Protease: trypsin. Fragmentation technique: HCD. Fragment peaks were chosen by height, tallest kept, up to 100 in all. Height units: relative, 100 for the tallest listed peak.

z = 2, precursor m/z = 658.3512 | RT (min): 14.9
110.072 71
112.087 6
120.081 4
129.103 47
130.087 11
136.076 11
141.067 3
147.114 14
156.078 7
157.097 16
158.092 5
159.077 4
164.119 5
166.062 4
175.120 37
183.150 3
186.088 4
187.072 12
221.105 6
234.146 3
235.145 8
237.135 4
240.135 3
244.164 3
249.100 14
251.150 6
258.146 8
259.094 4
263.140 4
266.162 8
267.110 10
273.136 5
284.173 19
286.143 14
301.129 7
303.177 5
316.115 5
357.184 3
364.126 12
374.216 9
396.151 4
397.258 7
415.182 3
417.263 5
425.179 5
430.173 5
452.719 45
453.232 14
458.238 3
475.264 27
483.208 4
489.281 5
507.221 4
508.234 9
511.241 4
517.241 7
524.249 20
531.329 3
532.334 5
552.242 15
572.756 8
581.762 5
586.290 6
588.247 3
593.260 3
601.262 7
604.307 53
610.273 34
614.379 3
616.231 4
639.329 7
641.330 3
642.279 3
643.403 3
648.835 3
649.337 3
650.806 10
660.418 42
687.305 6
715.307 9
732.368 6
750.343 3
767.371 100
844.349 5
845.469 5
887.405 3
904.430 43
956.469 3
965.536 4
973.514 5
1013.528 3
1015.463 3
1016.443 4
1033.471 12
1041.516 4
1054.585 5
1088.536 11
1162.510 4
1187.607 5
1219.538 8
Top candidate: KVDQLQDSVQR
Estimated probability: 0.90
Close rivals: none
Elemental formula: C54H94N18O20
Monoisotopic mass: 1314.6892 Da
Bonds covered: 8 of 10
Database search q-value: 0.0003
Stretches of unproven order: Q4-L5, S8-V9
Peak assignments: [(604.307, "y5+"), (175.120, "y1+"), (1088.536, "y9+"), (732.368, "y6+"), (112.087, "R-NH3 immonium"), (586.290, "y5-H2O+"), (973.514, "y8+"), (303.177, "y2+"), (1187.607, "y10+"), (489.281, "y4+"), (158.092, "y1-NH3+"), (1013.528, "b9+")]